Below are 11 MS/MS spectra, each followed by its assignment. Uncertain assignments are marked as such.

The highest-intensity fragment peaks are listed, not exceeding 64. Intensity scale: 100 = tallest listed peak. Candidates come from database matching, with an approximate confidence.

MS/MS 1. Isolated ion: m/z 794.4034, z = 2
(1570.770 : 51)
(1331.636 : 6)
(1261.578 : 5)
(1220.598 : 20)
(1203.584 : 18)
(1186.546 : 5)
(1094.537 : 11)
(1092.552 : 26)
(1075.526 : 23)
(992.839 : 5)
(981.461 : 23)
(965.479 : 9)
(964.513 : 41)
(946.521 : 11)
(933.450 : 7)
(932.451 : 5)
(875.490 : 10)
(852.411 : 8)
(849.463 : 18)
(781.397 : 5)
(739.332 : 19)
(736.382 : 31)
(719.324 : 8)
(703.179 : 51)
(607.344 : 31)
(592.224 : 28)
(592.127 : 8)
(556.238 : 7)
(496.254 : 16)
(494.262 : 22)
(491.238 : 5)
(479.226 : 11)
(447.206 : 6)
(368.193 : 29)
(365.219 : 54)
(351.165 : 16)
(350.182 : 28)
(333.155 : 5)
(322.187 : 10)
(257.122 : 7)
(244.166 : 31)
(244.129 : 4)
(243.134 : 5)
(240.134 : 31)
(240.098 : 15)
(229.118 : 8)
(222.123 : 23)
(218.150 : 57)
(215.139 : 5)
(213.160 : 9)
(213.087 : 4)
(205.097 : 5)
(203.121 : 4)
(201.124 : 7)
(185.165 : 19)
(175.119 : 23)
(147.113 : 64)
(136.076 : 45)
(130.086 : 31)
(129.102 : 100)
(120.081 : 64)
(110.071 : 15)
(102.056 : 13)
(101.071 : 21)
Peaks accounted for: 101.071 = imm Q | 102.056 = imm E | 120.081 = imm F | 129.102 = y1-H2O | 130.086 = y1-NH3 | 147.113 = y1 | 201.124 = y2-NH3 | 215.139 = int(LE-CO) | 218.150 = y2 | 222.123 = b2-H2O | 229.118 = int(DL) | 240.134 = b2 | 243.134 = int(LE) | 257.122 = int(QQ) | 350.182 = b3-H2O | 351.165 = b3-NH3 | 365.219 = y3 | 368.193 = b3 | 479.226 = b4-NH3 | 491.238 = b8++ | 494.262 = y4 | 496.254 = b4 | 607.344 = y5 | 736.382 = y6 | 739.332 = b6 | 849.463 = y7 | 852.411 = b7 | 964.513 = y8 | 981.461 = b8 | 1075.526 = y9-NH3 | 1092.552 = y9 | 1094.537 = b9 | 1203.584 = y10-NH3 | 1220.598 = y10 | 1331.636 = y11-NH3
Rank 1: [-17.0265]-QKQQQDLELEFAK (99%)
Mass error: -1.1 ppm
Backbone bonds with an ion: 11 of 12
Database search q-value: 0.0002

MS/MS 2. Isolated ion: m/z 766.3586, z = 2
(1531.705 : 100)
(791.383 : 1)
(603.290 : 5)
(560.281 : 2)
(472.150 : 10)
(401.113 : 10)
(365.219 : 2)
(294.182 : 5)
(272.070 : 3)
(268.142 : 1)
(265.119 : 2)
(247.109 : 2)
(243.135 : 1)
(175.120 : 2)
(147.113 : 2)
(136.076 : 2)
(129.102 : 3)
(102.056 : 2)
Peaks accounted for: 102.056 = imm E | 175.120 = y1 | 268.142 = b2 | 791.383 = y8 | 1531.705 = prec
Rank 1: [-17.0265]-QRIEAC[+57.0215]GGC[+57.0215]VVSGR (60%); or none of these (40%)

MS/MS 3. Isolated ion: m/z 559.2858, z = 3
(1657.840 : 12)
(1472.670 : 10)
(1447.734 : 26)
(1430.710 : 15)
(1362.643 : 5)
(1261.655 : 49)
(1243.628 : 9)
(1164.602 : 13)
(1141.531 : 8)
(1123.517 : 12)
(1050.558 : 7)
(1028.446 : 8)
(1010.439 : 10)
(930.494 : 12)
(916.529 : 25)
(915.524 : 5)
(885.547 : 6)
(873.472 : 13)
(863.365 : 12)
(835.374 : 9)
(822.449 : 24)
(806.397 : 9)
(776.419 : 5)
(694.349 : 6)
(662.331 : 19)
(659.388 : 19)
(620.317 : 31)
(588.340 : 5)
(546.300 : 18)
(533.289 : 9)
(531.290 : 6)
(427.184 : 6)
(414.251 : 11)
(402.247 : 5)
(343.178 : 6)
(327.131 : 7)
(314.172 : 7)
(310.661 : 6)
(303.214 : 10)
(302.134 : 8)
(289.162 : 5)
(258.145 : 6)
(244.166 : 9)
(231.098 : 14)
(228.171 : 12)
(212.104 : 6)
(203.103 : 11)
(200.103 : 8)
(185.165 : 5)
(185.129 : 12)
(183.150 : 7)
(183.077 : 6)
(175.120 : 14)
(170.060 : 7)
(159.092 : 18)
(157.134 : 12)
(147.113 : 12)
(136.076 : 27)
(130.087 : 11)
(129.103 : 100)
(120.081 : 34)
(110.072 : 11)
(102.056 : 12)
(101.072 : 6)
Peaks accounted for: 101.072 = imm Q | 102.056 = a1 | 110.072 = imm H | 120.081 = imm F | 129.103 = y1-H2O | 130.087 = y1-NH3 | 147.113 = y1 | 231.098 = a2 | 258.145 = y2-NH3 | 531.290 = y8++ | 863.365 = b7-H2O | 915.524 = y7-NH3 | 1010.439 = b8-H2O | 1028.446 = b8 | 1123.517 = b9-H2O | 1141.531 = b9
Rank 1: EEEAREHFLFLQK (90%)
Mass error: -0.6 ppm
Backbone bonds with an ion: 4 of 12
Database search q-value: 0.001

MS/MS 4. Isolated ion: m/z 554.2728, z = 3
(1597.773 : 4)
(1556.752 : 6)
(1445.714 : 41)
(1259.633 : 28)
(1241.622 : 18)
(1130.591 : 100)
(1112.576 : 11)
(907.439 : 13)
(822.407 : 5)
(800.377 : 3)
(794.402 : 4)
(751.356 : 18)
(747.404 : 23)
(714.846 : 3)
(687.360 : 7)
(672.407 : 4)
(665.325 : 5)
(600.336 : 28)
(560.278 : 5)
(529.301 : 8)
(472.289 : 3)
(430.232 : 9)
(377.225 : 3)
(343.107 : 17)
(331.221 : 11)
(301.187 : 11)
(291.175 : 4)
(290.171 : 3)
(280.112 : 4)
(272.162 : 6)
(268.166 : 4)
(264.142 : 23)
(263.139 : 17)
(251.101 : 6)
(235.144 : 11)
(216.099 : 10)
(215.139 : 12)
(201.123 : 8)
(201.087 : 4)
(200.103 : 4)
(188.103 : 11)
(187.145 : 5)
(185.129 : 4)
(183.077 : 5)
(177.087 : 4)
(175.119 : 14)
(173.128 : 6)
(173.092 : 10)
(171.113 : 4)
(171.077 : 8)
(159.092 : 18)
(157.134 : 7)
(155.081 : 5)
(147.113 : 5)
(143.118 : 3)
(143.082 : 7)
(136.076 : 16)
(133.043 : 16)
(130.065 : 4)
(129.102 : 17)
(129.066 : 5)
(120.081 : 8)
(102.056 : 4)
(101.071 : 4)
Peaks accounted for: 101.071 = imm Q | 102.056 = imm E | 159.092 = imm W | 175.119 = y1 | 188.103 = a2 | 216.099 = b2 | 331.221 = y2 | 714.846 = y12-NH3++ | 1112.576 = y10-H2O | 1130.591 = y10 | 1241.622 = y11-H2O | 1259.633 = y11 | 1445.714 = y12
Rank 1: NTWEPSSTAQLDRR (90%)
Mass error: +0.0 ppm
Backbone bonds with an ion: 5 of 13
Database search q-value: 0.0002

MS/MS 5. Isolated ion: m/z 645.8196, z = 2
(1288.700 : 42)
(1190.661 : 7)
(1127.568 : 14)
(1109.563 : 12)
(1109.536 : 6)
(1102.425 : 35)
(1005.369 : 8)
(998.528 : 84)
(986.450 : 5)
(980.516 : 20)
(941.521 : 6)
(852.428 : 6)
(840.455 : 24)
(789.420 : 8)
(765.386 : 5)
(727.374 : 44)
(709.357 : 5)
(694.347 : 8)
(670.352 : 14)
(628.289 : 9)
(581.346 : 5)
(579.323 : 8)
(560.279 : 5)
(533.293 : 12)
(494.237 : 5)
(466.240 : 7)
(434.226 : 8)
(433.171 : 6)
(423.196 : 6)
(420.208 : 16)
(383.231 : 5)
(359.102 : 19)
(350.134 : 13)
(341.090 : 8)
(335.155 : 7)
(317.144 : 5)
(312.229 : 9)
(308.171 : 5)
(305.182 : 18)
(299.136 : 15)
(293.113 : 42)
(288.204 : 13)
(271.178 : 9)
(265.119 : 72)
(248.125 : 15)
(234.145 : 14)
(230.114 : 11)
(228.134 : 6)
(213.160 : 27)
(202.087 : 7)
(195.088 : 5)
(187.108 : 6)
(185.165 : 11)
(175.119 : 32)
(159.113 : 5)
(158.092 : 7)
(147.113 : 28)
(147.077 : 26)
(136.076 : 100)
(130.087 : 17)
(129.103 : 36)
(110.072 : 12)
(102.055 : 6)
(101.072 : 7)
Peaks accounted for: 102.055 = imm E | 110.072 = imm H | 129.103 = y1-H2O | 130.087 = y1-NH3 | 136.076 = imm Y | 147.113 = y1 | 195.088 = int(GH) | 234.145 = y2 | 265.119 = a2 | 293.113 = b2 | 305.182 = y3 | 308.171 = int(LGH) | 350.134 = b3 | 420.208 = y4 | 423.196 = int(GHID) | 433.171 = b4-H2O | 533.293 = y5 | 670.352 = y6 | 709.357 = y7-H2O | 727.374 = y7 | 840.455 = y8 | 980.516 = y10-H2O | 986.450 = b9 | 998.528 = y10 | 1109.563 = y11-H2O | 1127.568 = y11
Rank 1: YEGTLGHIDASK (99%)
Mass error: -0.4 ppm
Backbone bonds with an ion: 11 of 11
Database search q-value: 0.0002

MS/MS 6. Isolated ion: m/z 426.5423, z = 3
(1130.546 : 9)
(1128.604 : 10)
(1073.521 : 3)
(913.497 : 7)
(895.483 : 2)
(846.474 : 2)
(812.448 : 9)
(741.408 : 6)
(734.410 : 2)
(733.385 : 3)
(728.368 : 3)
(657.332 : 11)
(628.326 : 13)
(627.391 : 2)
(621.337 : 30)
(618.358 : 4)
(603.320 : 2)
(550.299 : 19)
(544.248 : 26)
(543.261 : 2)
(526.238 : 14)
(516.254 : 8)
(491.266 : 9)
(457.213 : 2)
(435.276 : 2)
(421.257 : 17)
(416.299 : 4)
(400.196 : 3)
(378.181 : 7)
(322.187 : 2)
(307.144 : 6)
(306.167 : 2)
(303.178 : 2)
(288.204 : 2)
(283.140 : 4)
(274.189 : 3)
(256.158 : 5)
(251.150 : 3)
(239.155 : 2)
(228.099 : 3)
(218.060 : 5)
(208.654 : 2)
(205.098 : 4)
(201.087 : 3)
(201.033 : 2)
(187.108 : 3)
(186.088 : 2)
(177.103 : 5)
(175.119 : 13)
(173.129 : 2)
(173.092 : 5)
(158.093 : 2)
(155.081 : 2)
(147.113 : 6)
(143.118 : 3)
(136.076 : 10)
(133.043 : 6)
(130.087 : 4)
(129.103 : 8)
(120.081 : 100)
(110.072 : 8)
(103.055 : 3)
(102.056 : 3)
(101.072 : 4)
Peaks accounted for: 110.072 = imm H | 120.081 = imm F | 129.103 = y1-H2O | 130.087 = y1-NH3 | 133.043 = imm C(cam) | 147.113 = y1 | 155.081 = int(TA-H2O) | 173.092 = int(TA) | 177.103 = a2 | 205.098 = b2 | 218.060 = int(GC[+57.0215]) | 251.150 = int(LH) | 307.144 = y2 | 322.187 = int(ALH) | 378.181 = y3 | 435.276 = int(ALHL) | 491.266 = y4 | 628.326 = y5 | 741.408 = y6 | 812.448 = y7 | 895.483 = y8-H2O | 913.497 = y8 | 1073.521 = y9 | 1130.546 = y10
Rank 1: FGC[+57.0215]TALHLAC[+57.0215]K (99%)
Mass error: -0.5 ppm
Backbone bonds with an ion: 10 of 10
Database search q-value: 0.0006

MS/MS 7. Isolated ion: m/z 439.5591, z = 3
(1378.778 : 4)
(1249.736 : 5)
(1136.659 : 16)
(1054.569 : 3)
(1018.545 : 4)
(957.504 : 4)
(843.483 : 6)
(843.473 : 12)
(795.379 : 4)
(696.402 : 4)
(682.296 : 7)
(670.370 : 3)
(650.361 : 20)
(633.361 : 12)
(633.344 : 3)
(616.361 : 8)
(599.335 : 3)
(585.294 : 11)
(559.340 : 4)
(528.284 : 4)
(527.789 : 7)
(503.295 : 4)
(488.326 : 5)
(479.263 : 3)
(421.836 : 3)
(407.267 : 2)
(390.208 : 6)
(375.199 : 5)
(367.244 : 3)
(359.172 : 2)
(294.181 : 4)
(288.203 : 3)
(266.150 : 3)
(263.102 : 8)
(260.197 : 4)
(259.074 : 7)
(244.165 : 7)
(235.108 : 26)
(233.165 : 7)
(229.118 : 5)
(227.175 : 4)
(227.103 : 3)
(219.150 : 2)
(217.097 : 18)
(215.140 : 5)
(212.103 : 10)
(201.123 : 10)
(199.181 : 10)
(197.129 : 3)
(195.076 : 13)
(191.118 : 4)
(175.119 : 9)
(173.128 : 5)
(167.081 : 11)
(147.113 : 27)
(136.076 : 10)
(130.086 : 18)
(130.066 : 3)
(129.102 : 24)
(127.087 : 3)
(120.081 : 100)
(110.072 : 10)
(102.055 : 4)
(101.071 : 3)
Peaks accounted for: 110.072 = imm H | 120.081 = imm F | 129.102 = y1-H2O | 130.086 = y1-NH3 | 147.113 = y1 | 199.181 = int(LL-CO) | 212.103 = int(PN) | 227.175 = int(LL) | 235.108 = a2 | 260.197 = y2 | 263.102 = b2 | 359.172 = int(PNF) | 479.263 = y8++ | 527.789 = y9++ | 559.340 = y5 | 585.294 = y10++ | 682.296 = int(PNFHDA) | 696.402 = y6 | 843.473 = y7 | 957.504 = y8 | 1054.569 = y9
Rank 1: FDPNFHDALLK (99%)
Mass error: -0.5 ppm
Backbone bonds with an ion: 8 of 10
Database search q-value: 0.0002

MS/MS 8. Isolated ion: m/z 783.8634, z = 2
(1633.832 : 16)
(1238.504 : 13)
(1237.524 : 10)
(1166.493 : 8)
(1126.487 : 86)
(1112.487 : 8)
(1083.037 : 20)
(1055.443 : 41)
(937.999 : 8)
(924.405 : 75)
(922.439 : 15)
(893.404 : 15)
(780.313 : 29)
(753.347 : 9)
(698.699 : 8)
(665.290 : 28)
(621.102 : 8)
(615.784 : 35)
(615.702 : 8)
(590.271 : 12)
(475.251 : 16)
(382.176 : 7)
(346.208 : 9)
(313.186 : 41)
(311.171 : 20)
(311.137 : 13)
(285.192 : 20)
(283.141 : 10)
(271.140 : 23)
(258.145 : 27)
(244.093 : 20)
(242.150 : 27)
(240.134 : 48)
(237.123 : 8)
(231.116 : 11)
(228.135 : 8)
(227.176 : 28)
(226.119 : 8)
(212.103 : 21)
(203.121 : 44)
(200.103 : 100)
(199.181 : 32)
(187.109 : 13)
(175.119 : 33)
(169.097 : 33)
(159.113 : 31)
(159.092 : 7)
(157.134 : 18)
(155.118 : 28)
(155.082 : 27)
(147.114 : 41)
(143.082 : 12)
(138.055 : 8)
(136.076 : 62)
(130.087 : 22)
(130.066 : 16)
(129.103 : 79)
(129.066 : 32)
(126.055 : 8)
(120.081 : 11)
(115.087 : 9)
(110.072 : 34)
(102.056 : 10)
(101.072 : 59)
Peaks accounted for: 101.072 = a2 | 102.056 = imm E | 115.087 = int(AA-CO) | 129.066 = b2 | 129.103 = y1-H2O | 130.087 = y1-NH3 | 136.076 = imm Y | 143.082 = int(AA) | 147.114 = y1 | 200.103 = b3 | 242.150 = int(LQ) | 258.145 = y2-NH3 | 285.192 = a4 | 313.186 = b4 | 346.208 = y3 | 475.251 = y4 | 590.271 = y5 | 753.347 = y6 | 924.405 = y8 | 1055.443 = y9 | 1126.487 = y10 | 1237.524 = y11-NH3
Rank 1: GAALQAMGNYDEAQK (99%)
Mass error: -1.4 ppm
Backbone bonds with an ion: 11 of 14
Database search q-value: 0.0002

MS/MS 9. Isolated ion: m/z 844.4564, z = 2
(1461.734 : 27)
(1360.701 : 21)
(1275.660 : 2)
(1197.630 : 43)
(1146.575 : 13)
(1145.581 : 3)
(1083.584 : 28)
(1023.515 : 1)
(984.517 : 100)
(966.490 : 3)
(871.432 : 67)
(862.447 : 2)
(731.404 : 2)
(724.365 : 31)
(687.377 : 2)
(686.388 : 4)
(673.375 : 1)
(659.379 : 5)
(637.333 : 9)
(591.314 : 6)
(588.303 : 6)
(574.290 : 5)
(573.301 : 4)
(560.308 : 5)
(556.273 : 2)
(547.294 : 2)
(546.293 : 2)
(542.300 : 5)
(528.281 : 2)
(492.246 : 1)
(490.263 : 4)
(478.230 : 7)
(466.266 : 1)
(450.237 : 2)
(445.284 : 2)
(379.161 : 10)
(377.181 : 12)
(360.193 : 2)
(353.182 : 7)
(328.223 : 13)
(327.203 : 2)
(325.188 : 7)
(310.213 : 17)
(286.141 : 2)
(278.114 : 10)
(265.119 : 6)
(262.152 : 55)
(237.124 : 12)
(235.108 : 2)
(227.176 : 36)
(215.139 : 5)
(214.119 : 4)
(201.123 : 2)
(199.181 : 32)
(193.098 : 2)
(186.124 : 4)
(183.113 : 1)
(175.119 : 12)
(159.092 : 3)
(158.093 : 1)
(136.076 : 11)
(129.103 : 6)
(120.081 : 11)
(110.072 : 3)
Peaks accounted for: 120.081 = imm F | 136.076 = imm Y | 158.093 = y1-NH3 | 175.119 = y1 | 186.124 = int(NV-CO) | 199.181 = a2 | 214.119 = int(NV) | 215.139 = int(LT) | 227.176 = b2 | 235.108 = int(FS) | 237.124 = int(TY-CO) | 262.152 = y2 | 265.119 = int(TY) | 278.114 = int(YN) | 310.213 = b3-H2O | 327.203 = int(NVL) | 328.223 = b3 | 377.181 = y3 | 379.161 = int(TYN) | 478.230 = int(TYNV) | 490.263 = y4 | 492.246 = int(LTYN) | 542.300 = y9++ | 588.303 = b5-NH3 | 637.333 = y5 | 686.388 = b6-H2O | 687.377 = b6-NH3 | 724.365 = y6 | 871.432 = y7 | 984.517 = y8 | 1083.584 = y9 | 1197.630 = y10 | 1360.701 = y11 | 1461.734 = y12
Rank 1: LLTYNVLFSFLDSR (99%)
Mass error: +0.1 ppm
Backbone bonds with an ion: 12 of 13
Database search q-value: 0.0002

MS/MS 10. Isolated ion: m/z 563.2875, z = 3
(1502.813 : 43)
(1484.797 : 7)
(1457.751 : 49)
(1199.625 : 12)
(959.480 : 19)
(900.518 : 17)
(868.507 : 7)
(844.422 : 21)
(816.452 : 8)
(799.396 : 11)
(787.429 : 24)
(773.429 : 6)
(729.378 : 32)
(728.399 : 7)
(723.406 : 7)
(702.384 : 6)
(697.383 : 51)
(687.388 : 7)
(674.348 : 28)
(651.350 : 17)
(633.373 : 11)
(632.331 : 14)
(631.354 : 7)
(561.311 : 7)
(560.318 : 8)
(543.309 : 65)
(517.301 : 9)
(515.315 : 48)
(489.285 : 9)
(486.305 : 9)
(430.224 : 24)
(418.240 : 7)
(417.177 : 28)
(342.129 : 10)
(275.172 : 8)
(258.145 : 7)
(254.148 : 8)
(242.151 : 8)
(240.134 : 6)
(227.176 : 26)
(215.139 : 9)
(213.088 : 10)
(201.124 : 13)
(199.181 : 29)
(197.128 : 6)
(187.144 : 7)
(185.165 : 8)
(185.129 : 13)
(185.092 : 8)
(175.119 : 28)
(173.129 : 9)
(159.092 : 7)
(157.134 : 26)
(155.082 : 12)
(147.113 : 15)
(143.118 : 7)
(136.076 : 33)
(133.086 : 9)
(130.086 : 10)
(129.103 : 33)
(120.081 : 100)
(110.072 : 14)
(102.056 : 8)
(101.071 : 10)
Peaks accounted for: 101.071 = imm Q | 102.056 = imm E | 120.081 = imm F | 129.103 = y1-H2O | 130.086 = y1-NH3 | 147.113 = y1 | 258.145 = y2-NH3 | 275.172 = y2 | 342.129 = int(PDE) | 417.177 = int(PGFD) | 430.224 = b3 | 515.315 = a4 | 517.301 = y4 | 543.309 = b4 | 632.331 = y5 | 697.383 = b6 | 729.378 = y6 | 959.480 = b8
Rank 1: RLC[+57.0215]LPGFDPDELQK (99%)
Mass error: +0.4 ppm
Backbone bonds with an ion: 8 of 13
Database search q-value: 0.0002

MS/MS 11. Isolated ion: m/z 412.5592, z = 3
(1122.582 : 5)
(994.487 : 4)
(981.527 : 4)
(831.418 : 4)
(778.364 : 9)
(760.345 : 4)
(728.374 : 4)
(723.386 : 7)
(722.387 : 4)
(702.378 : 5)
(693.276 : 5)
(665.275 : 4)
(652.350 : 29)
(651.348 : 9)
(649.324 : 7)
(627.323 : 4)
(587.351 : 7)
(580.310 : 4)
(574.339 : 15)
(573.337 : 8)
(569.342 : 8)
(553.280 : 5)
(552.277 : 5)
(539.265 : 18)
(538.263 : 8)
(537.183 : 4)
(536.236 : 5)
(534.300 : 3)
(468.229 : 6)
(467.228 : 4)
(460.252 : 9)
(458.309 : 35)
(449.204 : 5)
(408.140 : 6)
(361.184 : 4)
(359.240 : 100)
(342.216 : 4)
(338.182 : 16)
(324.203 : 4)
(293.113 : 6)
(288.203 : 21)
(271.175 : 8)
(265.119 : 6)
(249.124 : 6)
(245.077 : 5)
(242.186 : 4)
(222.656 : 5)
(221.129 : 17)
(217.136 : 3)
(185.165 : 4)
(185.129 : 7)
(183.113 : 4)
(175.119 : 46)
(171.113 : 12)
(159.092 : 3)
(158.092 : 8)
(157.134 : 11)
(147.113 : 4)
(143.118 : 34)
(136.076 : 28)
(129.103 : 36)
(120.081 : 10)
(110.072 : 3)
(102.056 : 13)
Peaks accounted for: 102.056 = imm E | 136.076 = imm Y | 158.092 = y1-NH3 | 175.119 = y1 | 534.300 = b4 | 569.342 = y5-H2O | 587.351 = y5 | 649.324 = b5 | 702.378 = y6 | 831.418 = y7
Rank 1: KYLEDVLAER (85%); or none of these (15%)
Mass error: +0.0 ppm
Backbone bonds with an ion: 4 of 9
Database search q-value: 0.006

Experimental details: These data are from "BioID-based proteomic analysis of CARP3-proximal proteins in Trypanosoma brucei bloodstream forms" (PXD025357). The material is from Trypanosoma brucei. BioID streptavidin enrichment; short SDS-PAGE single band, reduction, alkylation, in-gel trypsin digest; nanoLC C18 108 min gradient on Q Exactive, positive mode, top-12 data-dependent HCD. The digest was prepared with trypsin. Instrument used: Q Exactive. Fragments with a clear isotope pattern were recalculated as singly charged ions.